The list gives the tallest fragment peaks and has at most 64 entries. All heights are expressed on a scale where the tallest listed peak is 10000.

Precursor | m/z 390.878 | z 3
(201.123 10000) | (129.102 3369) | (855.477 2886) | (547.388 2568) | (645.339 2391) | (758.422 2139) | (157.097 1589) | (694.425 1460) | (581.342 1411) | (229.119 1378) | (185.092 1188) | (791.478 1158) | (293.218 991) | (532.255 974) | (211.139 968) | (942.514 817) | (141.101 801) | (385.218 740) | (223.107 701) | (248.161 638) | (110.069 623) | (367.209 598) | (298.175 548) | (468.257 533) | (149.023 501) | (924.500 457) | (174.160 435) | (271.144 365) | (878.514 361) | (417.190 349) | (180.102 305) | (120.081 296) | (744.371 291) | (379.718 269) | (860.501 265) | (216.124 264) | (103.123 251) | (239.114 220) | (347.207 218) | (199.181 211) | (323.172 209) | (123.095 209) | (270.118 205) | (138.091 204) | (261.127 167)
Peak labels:
a2: 201.123
y1-H2O: 129.102
y7: 855.477
y5: 645.339
y6: 758.422
SP-CO internal: 157.097
y6-CH4SO: 694.425
y5-CH4SO: 581.342
b2: 229.119
SP internal: 185.092
y7-CH4SO: 791.478
y4: 532.255
y8: 942.514
y3: 385.218
y2: 248.161
immonium H: 110.069
y3-H2O: 367.209
LSP internal: 298.175
y4-CH4SO: 468.257
y8-H2O: 924.500
y8-CH4SO: 878.514
y6 2+: 379.718
HT internal: 239.114
y5 2+: 323.172
LM(+15.99) internal: 261.127
Interpretation: DLSPLLM(+15.99)HTK (prob. 99%)
Mods: oxidation on M7
Formula: C51H87N13O16S
Matched intensity: 78%
Bond coverage: 7 of 9
Order not shown by the fragments: D1-L2, T9-K10

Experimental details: Digestion: trypsin.